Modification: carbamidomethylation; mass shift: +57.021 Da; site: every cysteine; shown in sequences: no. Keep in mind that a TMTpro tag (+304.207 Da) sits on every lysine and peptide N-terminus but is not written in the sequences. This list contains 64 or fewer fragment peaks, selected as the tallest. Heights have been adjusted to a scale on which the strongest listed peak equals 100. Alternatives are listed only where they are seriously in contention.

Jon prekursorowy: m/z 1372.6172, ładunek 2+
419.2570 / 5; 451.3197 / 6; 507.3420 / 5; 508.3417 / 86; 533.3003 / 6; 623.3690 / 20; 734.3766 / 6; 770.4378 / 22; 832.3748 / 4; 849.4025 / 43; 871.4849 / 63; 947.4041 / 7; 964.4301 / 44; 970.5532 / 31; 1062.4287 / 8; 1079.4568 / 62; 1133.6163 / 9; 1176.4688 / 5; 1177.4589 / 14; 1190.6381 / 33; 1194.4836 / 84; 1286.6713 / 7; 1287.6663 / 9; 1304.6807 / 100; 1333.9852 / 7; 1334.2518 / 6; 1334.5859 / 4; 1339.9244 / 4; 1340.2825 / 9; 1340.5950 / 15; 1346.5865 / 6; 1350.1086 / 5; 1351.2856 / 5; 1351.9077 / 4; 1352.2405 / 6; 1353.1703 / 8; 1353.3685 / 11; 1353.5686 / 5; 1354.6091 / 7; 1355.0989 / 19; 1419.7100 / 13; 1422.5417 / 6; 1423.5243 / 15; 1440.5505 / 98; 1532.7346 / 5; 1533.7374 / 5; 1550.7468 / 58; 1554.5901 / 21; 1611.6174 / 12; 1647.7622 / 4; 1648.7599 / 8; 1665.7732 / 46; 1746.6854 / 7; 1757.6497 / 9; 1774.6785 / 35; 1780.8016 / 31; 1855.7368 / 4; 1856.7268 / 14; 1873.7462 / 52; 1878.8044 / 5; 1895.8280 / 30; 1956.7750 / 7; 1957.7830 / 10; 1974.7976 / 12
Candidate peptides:
- NNSNDDDDMDNGYVTFDGK, 99%
PTMs: only the fixed ones; Formula: C101[13C]14H172N26[15N]4O45S; Bond coverage: 17 of 18; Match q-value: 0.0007; Protein: Translocon component PTEX150 (PF3D7_1436300, Q8ILA1); Location: 938-956; Neutral mass: 2743.220 Da; Order taken from the database: S3-N4
Peak annotations:
419.2570: b1
451.3197: y1
508.3417: y2
533.3003: b2
623.3690: y3
734.3766: b4
770.4378: y4
832.3748: b5-NH3
849.4025: b5
871.4849: y5
947.4041: b6-NH3
964.4301: b6
970.5532: y6
1062.4287: b7-NH3
1079.4568: b7
1133.6163: y7
1176.4688: b8-H2O
1177.4589: b8-NH3
1190.6381: y8
1194.4836: b8
1286.6713: y9-H2O
1287.6663: y9-H2O M+1
1304.6807: y9
1419.7100: y10
1422.5417: b10-H2O
1423.5243: b10-NH3
1440.5505: b10
1532.7346: y11-H2O
1533.7374: y11-H2O M+1
1550.7468: y11
1554.5901: b11
1611.6174: b12
1647.7622: y12-H2O
1648.7599: y12-NH3
1665.7732: y12
1746.6854: a13
1757.6497: b13-NH3
1774.6785: b13
1780.8016: y13
1855.7368: b14-H2O
1856.7268: b14-NH3
1873.7462: b14
1878.8044: y14-NH3
1895.8280: y14
1956.7750: b15-H2O
1957.7830: b15-NH3
1974.7976: b15

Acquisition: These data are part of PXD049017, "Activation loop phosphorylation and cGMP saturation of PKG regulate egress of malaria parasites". Sampled organism(s): Plasmodium falciparum 3D7. Sample conditions: strain: 3D7; material: schizonts; treatment: compound 2 for 2 h then washout for 15 min; extract: phosphopeptides (SMOAC TiO2 and Fe-NTA), high pH reversed-phase fraction; tmt mix: PKG-GFP control, pkg T695A and pkg T695E lines (rapamycin treated), 3 biological x 2 technical replicates; fraction: 4. Cleavage enzyme: trypsin. Fragmentation by CID; spectra measured on Orbitrap Eclipse.